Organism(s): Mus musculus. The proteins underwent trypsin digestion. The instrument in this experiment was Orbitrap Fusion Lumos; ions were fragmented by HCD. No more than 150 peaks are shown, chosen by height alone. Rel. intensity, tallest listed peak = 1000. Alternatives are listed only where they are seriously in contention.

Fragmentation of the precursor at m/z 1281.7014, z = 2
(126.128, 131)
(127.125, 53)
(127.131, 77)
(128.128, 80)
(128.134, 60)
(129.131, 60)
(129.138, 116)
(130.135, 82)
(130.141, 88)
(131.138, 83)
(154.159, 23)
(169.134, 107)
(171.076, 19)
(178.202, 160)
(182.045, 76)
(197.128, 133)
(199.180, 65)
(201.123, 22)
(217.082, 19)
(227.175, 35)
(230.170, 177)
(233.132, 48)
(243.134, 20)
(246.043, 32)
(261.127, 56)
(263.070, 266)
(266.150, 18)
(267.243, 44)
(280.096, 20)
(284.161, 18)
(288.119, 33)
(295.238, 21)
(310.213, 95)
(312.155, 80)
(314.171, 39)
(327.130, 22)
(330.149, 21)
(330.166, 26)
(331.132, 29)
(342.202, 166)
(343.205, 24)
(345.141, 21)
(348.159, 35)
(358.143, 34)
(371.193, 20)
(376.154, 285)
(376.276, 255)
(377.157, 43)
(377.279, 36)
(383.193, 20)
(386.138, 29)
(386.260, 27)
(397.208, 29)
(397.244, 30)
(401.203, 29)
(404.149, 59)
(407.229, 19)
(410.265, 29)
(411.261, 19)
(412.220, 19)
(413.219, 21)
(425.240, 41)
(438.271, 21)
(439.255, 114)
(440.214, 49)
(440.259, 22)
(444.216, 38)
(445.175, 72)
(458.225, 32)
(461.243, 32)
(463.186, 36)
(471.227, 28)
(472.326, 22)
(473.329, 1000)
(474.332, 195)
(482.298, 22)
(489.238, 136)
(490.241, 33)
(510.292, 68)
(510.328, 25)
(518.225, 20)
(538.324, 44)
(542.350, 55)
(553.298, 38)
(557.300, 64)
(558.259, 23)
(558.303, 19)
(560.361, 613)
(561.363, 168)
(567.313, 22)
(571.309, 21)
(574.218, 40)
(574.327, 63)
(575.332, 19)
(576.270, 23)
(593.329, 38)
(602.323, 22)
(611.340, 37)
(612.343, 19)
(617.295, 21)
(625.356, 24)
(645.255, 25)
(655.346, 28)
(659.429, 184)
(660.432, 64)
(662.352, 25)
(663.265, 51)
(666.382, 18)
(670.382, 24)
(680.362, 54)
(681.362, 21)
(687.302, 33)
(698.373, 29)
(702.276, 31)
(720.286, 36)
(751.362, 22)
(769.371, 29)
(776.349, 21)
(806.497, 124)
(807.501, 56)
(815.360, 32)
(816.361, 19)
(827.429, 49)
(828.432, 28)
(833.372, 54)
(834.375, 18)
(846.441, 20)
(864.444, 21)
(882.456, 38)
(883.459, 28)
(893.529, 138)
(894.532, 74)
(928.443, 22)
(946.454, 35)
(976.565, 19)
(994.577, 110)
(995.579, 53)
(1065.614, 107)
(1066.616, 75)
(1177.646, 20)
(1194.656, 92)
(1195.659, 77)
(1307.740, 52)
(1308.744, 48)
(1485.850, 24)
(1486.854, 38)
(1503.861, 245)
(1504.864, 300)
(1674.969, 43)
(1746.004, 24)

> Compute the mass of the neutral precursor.
Computed: 2561.388 Da. Method: (m/z − 1.00728) × 2.

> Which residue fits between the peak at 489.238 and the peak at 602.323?
Observed difference: 113.085. Matching residue: leucine or isoleucine (L/I). Residue mass: 113.084.

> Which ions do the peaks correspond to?
376.28: y(1) +K(+229.16)
473.33: y(2) +P
560.36: y(3) +S
659.43: y(4) +V
806.50: y(5) +F
893.53: y(6) +S
994.58: y(7) +T
1065.61: y(8) +A
1194.66: y(9) +E
1307.74: y(10) +I
1503.86: y(12) +PV
227.18: b(2) +LI
342.20: b(3) +D
489.24: b(4) +M(+15.99)
602.32: b(5) +L
946.45: b(9)
542.35: y(3)-H2O
976.57: y(7)-H2O
1485.85: y(12)-H2O
425.24: b(4)-CH4SO
471.23: b(4)-H2O
538.32: b(5)-CH4SO
625.36: b(6)-CH4SO
882.46: b(9)-CH4SO
928.44: b(9)-H2O
199.18: a(2)
461.24: a(4)
574.33: a(5)
169.13: internal PV-CO
197.13: internal PV
201.12: internal LS
217.08: internal SE
233.13: internal M(+15.99)L-CO
243.13: internal IE
261.13: internal M(+15.99)L
263.07: internal DM(+15.99)
266.15: internal VSP-H2O
284.16: internal VSP
288.12: internal SEA
310.21: internal LPV
312.16: internal LSE-H2O
314.17: internal IEA
330.15: internal M(+15.99)LS-H2O
330.17: internal LSE
345.14: internal SEAG
348.16: internal M(+15.99)LS
371.19: internal EAGL
376.15: internal IDM(+15.99)
401.20: internal LSEA
439.26: internal PVIE
463.19: internal DM(+15.99)LS
510.29: internal PVIEA
611.34: internal PVIEAT
230.17: tag ion
126.13: reporter ion
127.13: reporter ion
127.13: reporter ion
128.13: reporter ion
128.13: reporter ion
129.13: reporter ion
129.14: reporter ion
130.14: reporter ion
130.14: reporter ion
131.14: reporter ion
343.21: b(3) isotope
377.16: internal IDM(+15.99) isotope
377.28: y(1) isotope
440.26: internal PVIE isotope
474.33: y(2) isotope
490.24: b(4) isotope
561.36: y(3) isotope
575.33: a(5) isotope
612.34: internal PVIEAT isotope
660.43: y(4) isotope
807.50: y(5) isotope
883.46: b(9)-CH4SO isotope
894.53: y(6) isotope
995.58: y(7) isotope
1066.62: y(8) isotope
1195.66: y(9) isotope
1308.74: y(10) isotope
1486.85: y(12)-H2O isotope
1504.86: y(12) isotope

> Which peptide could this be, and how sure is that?
1. LIDM(+15.99)LSEAGLPVIEATSFVSPK(+229.16) (confidence 0.99)

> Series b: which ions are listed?
b2, b3, b4, b5 and b9.

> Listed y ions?
y1, y2, y3, y4, y5, y6, y7, y8, y9, y10 and y12.

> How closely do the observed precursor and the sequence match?
Taking 1281.7005 as the calculated m/z, the error equals +0.7 ppm.